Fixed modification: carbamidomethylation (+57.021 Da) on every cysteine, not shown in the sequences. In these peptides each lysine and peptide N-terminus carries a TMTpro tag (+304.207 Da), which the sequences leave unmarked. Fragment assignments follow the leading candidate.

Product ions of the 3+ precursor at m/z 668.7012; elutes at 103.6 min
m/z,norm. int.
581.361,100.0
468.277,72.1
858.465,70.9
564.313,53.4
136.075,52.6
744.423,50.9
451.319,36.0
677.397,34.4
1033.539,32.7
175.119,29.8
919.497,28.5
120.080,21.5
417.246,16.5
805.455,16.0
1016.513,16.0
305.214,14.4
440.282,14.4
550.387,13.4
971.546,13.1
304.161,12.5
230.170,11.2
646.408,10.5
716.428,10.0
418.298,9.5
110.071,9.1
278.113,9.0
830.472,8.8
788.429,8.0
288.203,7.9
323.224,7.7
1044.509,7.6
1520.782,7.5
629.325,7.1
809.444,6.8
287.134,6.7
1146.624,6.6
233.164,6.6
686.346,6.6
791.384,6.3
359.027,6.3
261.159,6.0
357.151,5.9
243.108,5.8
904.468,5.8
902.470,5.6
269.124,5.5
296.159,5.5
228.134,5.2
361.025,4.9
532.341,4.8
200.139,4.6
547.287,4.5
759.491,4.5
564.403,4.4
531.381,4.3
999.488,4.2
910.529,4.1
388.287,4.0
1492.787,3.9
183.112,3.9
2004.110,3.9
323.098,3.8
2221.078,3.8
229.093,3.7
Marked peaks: y1 +R (175.119) | y2 +E (304.161) | y3 +I (417.246) | y4 +F (564.313) | y5 +I (677.397) | y6 +Q (805.455) | y7 +N (919.497) | y8 +N (1033.539) | y9 +L (1146.624) | b1 +Y (468.277) | b2 +L (581.361) | b3 +Y (744.423) | b4 +N (858.465) | b5 +L (971.546) | y2-NH3 (287.134) | y4-NH3 (547.287) | y6-NH3 (788.429) | y7-NH3 (902.470) | y8-NH3 (1016.513) | a1 (440.282) | a3 (716.428) | a4 (830.472) | internal-NL-CO (200.139) | internal-NL (228.134) | internal-NN (229.093) | internal-IF-CO (233.164) | internal-NQ (243.108) | internal-IF (261.159) | internal-YN (278.113) | internal-NNQ (357.151) | immonium F (120.080) | immonium Y (136.075) | cleaved tag (305.214)
Likeliest peptide: YLYNLNNQIFIER
Confidence in the match: almost certain
Competing matches: n/a
Formula: C87[13C]7H143N21[15N]2O25
Monoisotopic mass: 2003.0801 Da
Backbone bonds with an ion: 12 of 12
Protein match: WASH complex subunit 4 (Washc4, Q3UMB9)
Taxon: Mus musculus
Precursor neutral mass: 2003.082 Da

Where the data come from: Organism of origin: Mus musculus. Experimental condition: material: chondrocytes; extract: total protein (unenriched); fraction: 01. Protein digestion was performed with trypsin. The experiment used Orbitrap Fusion Lumos as its mass spectrometer.